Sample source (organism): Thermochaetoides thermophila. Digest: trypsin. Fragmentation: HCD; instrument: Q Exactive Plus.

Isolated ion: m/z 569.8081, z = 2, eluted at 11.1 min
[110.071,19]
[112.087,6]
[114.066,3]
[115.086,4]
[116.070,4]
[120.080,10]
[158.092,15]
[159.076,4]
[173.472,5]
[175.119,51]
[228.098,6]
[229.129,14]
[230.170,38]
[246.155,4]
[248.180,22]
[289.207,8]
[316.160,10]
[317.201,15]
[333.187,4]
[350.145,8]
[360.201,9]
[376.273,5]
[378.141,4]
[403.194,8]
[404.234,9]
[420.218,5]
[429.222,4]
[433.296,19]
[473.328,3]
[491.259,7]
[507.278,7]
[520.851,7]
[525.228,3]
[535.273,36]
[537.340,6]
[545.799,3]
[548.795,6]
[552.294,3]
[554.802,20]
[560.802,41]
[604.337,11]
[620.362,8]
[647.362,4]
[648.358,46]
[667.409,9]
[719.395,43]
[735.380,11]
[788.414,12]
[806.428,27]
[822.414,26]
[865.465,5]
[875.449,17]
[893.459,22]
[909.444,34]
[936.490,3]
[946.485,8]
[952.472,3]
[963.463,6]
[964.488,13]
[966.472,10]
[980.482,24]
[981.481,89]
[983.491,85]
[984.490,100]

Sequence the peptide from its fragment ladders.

A neutral mass of 1137.602 Da follows from the precursor at m/z 569.8081 with charge 2+.

We read the y series from the C-terminus, starting from water plus a proton (19.018):
y1 175.119: +156.101 = R
y2 246.155: +71.036 = A
y3 333.187: +87.032 = S
y4 420.218: +87.031 = S
y5 491.259: +71.041 = A
y6 604.337: +113.078 = L/I
y7 735.380: +131.043 = M
y8 822.414: +87.034 = S
End of the y ladder to MH+: 316.19 = S with the terminal +229.16

Stepping through the b ions from the N-terminus, beginning from a proton (1.007):
b1 317.201: +316.194 = S with the terminal +229.16
b2 404.234: +87.033 = S
b3 535.273: +131.039 = M
b4 648.358: +113.085 = L/I
b5 719.395: +71.037 = A
b6 806.428: +87.033 = S
b7 893.459: +87.031 = S
b8 964.488: +71.029 = A
Remaining mass between the last b ion and MH+ - H2O: 156.11 = R

Peptide matched to the spectrum: [+229.1629]-SSMIASSAR, computed mass 1137.601 Da. Telling L from I takes more than these masses.

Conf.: confident
Fragment matches: imm R-NH3 at 112.087; y1-NH3 at 158.092; internal AS at 159.076; y1 at 175.119; y2-NH3 at 229.129; intact tag at 230.170; y2 at 246.155; a1 at 289.207; y3-NH3 at 316.160; b1 at 317.201; y3 at 333.187; y4-NH3 at 403.194; b2 at 404.234; y4 at 420.218; y5 at 491.259; a3 at 507.278; b3 at 535.273; prec-H2O²⁺ at 560.802; y6 at 604.337; a4 at 620.362; b4 at 648.358; b5 at 719.395; y7 at 735.380; b6-H2O at 788.414; b6 at 806.428; y8 at 822.414; a7 at 865.465; b7-H2O at 875.449; b7 at 893.459; b8-H2O at 946.485; b8 at 964.488